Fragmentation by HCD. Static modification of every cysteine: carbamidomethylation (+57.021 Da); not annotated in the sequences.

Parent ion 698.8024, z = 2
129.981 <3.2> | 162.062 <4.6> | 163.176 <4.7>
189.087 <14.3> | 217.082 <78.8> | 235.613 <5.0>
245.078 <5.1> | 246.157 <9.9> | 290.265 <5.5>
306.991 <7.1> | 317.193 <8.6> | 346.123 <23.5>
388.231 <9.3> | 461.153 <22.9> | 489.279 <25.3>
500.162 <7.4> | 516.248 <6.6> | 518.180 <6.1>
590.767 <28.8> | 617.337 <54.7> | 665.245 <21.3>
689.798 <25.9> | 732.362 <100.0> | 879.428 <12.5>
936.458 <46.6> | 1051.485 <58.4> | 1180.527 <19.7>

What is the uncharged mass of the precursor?
With 1.00728 as the proton mass, (m/z − 1.00728) × 2 = 1395.590 Da.

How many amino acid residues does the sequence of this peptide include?
Its length is 14 residues.

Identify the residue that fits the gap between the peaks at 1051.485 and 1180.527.
Observed difference: 129.042. Matching residue: glutamate (E). Residue mass: 129.043.

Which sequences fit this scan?
SEEDGFDGATAAAR, 99%

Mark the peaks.
- 189.087: a2
- 217.082: b2
- 245.078: int(ED)
- 246.157: y2
- 317.193: y3
- 346.123: b3
- 388.231: y4
- 461.153: b4
- 489.279: y5
- 500.162: b5-H2O
- 518.180: b5
- 590.767: y12 2+
- 617.337: y7
- 665.245: b6
- 689.798: precursor-H2O 2+
- 732.362: y8
- 879.428: y9
- 936.458: y10
- 1051.485: y11
- 1180.527: y12

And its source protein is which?
Protein phosphatase 3 catalytic subunit alpha (PPP3CA, Q08209), residues 379 to 392.

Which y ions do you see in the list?
y2, y3, y4, y5, y7, y8, y9, y10, y11 and y12.